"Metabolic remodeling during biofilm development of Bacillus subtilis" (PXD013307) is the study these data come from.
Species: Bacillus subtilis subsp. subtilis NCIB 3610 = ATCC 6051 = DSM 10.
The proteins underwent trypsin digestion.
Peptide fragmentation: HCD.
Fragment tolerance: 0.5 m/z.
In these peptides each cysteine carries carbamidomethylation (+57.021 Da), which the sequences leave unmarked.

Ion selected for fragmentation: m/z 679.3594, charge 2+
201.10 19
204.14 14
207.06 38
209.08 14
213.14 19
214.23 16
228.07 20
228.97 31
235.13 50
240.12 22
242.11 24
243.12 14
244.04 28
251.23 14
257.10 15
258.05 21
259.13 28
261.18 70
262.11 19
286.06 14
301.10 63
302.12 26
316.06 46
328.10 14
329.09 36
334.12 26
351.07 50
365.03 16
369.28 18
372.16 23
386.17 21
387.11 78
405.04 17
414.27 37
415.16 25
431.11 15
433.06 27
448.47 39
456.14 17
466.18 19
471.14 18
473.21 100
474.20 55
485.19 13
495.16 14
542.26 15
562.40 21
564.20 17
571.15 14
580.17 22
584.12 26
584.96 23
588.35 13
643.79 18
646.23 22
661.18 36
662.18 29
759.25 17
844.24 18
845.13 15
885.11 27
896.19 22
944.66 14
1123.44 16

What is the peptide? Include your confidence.
AYVQHIIEEQK - high, 98%

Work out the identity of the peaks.
mz,ion
235.13,b2
316.06,b3-H2O
207.06,a2
334.12,b3
646.23,y5
258.05,y2-NH3
386.17,y3-H2O
562.40,y9²⁺
759.25,y6
1123.44,y9
257.10,y2-H2O

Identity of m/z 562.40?
At m/z 562.40 the ion is y9²⁺, which denotes the last 9 residues (VQHIIEEQK), charge 2+.

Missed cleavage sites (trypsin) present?
No missed cleavages.

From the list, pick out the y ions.
y5, y6 and y9.